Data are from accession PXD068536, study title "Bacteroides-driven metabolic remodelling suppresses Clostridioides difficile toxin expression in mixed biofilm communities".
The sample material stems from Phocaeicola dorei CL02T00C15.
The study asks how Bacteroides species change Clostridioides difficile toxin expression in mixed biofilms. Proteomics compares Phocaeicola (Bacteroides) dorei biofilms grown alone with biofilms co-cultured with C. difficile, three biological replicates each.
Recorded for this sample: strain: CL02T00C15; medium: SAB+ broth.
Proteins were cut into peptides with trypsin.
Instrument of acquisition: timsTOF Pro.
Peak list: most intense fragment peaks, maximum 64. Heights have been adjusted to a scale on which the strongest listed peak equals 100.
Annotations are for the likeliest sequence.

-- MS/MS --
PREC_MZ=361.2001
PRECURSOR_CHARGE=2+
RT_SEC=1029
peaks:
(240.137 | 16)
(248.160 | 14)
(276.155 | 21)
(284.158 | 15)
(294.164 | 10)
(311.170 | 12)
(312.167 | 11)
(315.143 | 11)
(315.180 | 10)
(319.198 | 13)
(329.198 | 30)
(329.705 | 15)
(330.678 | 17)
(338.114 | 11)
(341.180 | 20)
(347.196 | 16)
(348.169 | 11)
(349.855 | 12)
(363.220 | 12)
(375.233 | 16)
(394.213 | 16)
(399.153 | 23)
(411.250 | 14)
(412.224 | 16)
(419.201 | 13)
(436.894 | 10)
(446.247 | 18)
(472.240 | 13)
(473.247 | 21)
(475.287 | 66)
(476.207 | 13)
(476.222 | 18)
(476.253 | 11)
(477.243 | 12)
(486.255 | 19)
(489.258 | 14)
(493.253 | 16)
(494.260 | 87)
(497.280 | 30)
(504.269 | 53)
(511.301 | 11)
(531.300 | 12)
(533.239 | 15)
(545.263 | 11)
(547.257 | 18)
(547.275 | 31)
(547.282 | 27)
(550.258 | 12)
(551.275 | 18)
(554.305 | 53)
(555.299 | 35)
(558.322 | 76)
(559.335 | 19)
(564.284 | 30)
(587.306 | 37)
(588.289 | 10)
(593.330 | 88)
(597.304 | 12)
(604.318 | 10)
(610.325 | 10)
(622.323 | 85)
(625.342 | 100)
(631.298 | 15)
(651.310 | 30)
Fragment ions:
248.160	y2
319.198	y3
475.287	y5
622.323	y6
558.322	y6-CH4SO
604.318	y6-H2O
329.198	precursor-CH4SO 2+
Plausible peptides:
  VM(ox)GVATK [highly likely, 90%]
Modified residues: oxidation on M2
Elemental formula: C30H56N8O10S
Calculated monoisotopic mass: 720.3840 Da
Precursor error: +2.3 ppm
Intensity explained: 19%
Cleavages seen: 4 of 6
Neutral mass: 720.386 Da
Residues whose order the peaks leave open: G3-V4, T6-K7